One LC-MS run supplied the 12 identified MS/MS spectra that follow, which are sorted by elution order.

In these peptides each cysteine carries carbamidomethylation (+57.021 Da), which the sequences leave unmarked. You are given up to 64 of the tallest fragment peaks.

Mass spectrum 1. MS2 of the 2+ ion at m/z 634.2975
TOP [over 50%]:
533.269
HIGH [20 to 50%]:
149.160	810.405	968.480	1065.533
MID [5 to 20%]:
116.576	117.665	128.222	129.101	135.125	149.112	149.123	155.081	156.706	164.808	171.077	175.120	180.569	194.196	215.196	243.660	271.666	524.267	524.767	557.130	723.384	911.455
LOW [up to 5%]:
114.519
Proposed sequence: SDPGTSGEAYKR (confident)
Chemical formula: C52H82N16O21
Matched intensity: 60%
Species: Homo sapiens
Annotated peaks:
ion	m/z
y10++	533.269
y9	968.480
y7	810.405
y10	1065.533
y10-NH3++	524.767
y8	911.455
y6	723.384
y10-H2O++	524.267
internal PG	155.081
y1	175.120

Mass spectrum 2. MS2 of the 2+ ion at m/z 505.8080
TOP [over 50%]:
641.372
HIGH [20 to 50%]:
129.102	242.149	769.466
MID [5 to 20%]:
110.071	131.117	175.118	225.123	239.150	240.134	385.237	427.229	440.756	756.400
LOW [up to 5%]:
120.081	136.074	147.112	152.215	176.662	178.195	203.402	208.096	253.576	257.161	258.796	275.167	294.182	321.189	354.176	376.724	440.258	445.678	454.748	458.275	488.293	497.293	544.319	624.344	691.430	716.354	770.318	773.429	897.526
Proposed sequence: LQKPNAAIR (confident)
Chemical formula: C44H79N15O12
Matched intensity: 62%
Annotated peaks:
ion	m/z
y6	641.372
y7	769.466
b2	242.149
y7++	385.237
b2-NH3	225.123
y1	175.118
y8-NH3++	440.756
y6-NH3	624.344
y6++	321.189
y5	544.319
internal QK	257.161
y8	897.526
y7-NH3++	376.724
parent-NH3++	497.293
internal PNAA	354.176

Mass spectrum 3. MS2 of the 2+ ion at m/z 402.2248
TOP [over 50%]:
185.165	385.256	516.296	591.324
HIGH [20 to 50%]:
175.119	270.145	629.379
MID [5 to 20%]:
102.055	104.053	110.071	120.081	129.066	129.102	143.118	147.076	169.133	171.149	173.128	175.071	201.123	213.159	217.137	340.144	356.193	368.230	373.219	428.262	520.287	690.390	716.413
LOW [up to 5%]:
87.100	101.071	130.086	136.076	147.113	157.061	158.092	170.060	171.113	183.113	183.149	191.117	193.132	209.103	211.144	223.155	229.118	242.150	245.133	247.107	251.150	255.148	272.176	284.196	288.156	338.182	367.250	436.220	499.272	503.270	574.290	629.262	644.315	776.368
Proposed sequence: SSLMPLR (confident)
Chemical formula: C34H62N10O10S
Matched intensity: 40%
Species: Homo sapiens
Annotated peaks:
ion	m/z
y3	385.256
y4	516.296
y5	629.379
y1	175.119
b3-H2O	270.145
a2	147.076
b2	175.071
y3-NH3	368.230
imm. M	104.053
y6	716.413
b3	288.156
y4-NH3	499.272
y1-NH3	158.092
b2-H2O	157.061

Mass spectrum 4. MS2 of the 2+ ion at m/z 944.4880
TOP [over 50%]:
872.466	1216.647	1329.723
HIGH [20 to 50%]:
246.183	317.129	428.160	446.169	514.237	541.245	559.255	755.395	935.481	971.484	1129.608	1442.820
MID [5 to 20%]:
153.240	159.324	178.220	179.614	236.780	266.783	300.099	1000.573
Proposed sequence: EGMQLISEKPETEAVVK (fairly confident)
Chemical formula: C81H138N20O29S
Matched intensity: 78%
Species: Homo sapiens
Annotated peaks:
ion	m/z
y11	1216.647
y8	872.466
y12	1329.723
b5	559.255
internal GMQ	317.129
y2	246.183
b4	446.169
b4-H2O	428.160
y10	1129.608
parent-H2O++	935.481
y13	1442.820
b5-H2O	541.245
b3-H2O	300.099
y9	1000.573

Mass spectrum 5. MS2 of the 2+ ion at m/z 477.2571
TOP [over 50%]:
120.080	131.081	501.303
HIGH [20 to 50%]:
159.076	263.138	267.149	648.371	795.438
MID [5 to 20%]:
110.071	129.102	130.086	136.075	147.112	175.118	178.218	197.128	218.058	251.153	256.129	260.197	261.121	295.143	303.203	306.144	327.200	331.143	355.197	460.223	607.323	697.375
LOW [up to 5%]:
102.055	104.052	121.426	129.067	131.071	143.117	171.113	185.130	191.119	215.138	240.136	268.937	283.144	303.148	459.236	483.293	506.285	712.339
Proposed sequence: SAFFPTGVK (confident)
Chemical formula: C46H68N10O12
Matched intensity: 71%
Species: Homo sapiens
Annotated peaks:
ion	m/z
y5	501.303
imm. F	120.080
a2	131.081
y7	795.438
y6	648.371
internal FF-CO	267.149
b2	159.076
y1	147.112
y1-H2O	129.102
internal PTGV	355.197
b3	306.144
internal PTG	256.129
y1-NH3	130.086
y3	303.203
y5++	251.153
internal FF	295.143
y5-H2O	483.293

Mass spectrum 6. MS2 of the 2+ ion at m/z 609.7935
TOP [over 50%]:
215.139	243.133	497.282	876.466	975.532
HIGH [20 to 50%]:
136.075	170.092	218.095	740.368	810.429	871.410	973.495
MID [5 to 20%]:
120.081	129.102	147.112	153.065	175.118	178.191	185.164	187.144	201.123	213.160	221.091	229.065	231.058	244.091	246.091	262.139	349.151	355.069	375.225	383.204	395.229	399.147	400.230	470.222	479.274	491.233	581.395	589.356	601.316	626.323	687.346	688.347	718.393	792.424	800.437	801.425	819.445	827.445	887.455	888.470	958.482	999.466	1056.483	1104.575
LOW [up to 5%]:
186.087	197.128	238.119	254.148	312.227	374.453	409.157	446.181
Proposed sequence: NMYSTNIFTK (fairly confident)
Chemical formula: C54H83N13O17S
Matched intensity: 20%
Species: Homo sapiens
Annotated peaks:
ion	m/z
imm. Y	136.075
y8	973.495
a2	218.095
y7	810.429
y1	147.112
b2	246.091
y1-H2O	129.102
y3	395.229
b2-NH3	229.065
imm. F	120.081
y7-H2O	792.424
b3	409.157

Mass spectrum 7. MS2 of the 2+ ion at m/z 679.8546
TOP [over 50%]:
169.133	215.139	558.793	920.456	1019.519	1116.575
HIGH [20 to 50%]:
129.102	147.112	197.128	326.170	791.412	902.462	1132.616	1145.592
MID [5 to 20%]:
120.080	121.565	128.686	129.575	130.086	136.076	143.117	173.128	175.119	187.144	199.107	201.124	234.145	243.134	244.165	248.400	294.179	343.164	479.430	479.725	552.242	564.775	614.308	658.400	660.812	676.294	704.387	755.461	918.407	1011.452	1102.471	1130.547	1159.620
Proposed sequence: EIPVESIEEVSK (confident)
Chemical formula: C59H99N13O23
Matched intensity: 63%
Species: Homo sapiens
Annotated peaks:
ion	m/z
y8	920.456
y10++	558.793
internal PV-CO	169.133
a2	215.139
y10	1116.575
y9	1019.519
internal PV	197.128
y1-H2O	129.102
y7	791.412
internal PVE	326.170
y1	147.112
internal SI-CO	173.128
y2	234.145
b2	243.134
y1-NH3	130.086
internal SI	201.124
y6	704.387

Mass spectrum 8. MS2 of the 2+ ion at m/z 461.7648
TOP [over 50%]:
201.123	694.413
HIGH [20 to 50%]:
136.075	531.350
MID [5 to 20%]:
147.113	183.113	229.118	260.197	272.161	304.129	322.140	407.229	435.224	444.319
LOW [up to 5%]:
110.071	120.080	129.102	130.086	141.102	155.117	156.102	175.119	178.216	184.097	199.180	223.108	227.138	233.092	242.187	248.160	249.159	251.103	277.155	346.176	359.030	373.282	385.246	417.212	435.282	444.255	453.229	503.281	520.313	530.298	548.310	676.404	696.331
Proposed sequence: DLYSALIK (confident)
Chemical formula: C43H71N9O13
Matched intensity: 85%
Species: Homo sapiens
Annotated peaks:
ion	m/z
a2	201.123
y6	694.413
y5	531.350
imm. Y	136.075
internal YSA-H2O	304.129
y2	260.197
internal LYSA	435.224
b2	229.118
internal SAL	272.161
internal YSA	322.140
y1	147.113
y4	444.319
y3	373.282
y1-H2O	129.102
y1-NH3	130.086
internal SALI	385.246
y6-H2O	676.404
internal YS-H2O	233.092
internal YS	251.103
internal LY	277.155
y2-H2O	242.187
internal LY-CO	249.159
internal YS-CO	223.108

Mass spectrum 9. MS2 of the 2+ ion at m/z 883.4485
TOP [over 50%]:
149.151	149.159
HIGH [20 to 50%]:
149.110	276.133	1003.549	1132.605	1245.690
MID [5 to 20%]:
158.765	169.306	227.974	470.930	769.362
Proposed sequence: FQNMLEFQTPELLR (fairly confident)
Chemical formula: C80H124N20O23S
Matched intensity: 28%
Species: Homo sapiens
Annotated peaks:
ion	m/z
y8	1003.549
y9	1132.605
y10	1245.690
b2	276.133

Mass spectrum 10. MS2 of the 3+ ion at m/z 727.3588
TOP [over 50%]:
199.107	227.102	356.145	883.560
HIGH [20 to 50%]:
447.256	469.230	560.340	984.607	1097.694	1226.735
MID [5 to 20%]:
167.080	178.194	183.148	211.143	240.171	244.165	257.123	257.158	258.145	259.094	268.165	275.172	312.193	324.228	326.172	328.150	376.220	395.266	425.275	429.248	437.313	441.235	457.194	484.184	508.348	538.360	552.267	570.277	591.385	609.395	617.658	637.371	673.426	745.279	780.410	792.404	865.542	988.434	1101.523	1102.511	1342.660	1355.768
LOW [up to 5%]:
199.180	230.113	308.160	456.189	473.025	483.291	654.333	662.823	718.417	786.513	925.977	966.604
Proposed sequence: [-17.0265]-QMSPGIIQQLLSCSCHLPK (fairly confident)
Chemical formula: C93H154N26O28S3
Matched intensity: 10%
Species: Homo sapiens
Annotated peaks:
ion	m/z
y2	244.165
y8	988.434
y13++	792.404
y9	1101.523
y16+++	617.658
y11	1342.660
b5	484.184
y16++	925.977
y11-H2O++	662.823
a5	456.189
y5	654.333

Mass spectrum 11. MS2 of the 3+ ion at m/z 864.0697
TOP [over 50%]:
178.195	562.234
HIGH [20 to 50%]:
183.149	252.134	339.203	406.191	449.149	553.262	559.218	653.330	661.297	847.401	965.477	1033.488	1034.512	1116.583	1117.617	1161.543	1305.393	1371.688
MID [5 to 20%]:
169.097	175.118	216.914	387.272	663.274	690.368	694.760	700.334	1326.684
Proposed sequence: M[+15.9949]DWLVPATCEPIQSVFFFSGDK (fairly confident)
Chemical formula: C119H172N26O35S2
Matched intensity: 49%
Species: Homo sapiens
Annotated peaks:
ion	m/z
b4	562.234
b3	449.149
y9	1033.488
y12	1371.688
b5	661.297
y7	847.401
internal PATCE	559.218
y4	406.191
y5	553.262
internal PIQ	339.203
y10	1161.543
y6	700.334
internal PA	169.097

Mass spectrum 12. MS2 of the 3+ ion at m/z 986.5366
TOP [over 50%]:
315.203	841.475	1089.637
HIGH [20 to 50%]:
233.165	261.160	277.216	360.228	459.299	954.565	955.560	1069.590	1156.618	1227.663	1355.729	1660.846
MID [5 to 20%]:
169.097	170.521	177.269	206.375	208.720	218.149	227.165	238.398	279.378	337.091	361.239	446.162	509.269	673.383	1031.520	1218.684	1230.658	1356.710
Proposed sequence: FLVVLNFGDVGLSAGLQASDLPASASLPAK (fairly confident)
Chemical formula: C135H217N33O41
Matched intensity: 60%
Species: Homo sapiens
Annotated peaks:
ion	m/z
y9	841.475
y3	315.203
y12	1156.618
b2	261.160
y13	1227.663
b3	360.228
a2	233.165
y11	1069.590
y10 iso1	955.560
y14	1355.729
y10	954.565
b4	459.299
y7	673.383
y2	218.149
internal PA	169.097

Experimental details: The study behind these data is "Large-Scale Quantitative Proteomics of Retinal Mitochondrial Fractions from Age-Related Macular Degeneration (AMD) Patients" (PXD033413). The sample analysed here came from Homo sapiens. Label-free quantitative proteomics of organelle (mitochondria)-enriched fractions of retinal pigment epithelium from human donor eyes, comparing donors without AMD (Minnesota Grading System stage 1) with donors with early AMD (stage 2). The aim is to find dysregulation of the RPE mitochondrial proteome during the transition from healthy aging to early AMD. The sample: material: retinal pigment epithelium, organelle-enriched fraction; clinical group: early AMD (Minnesota Grading System stage 2). Digestion was done with trypsin. The instrument used was Orbitrap Fusion Lumos.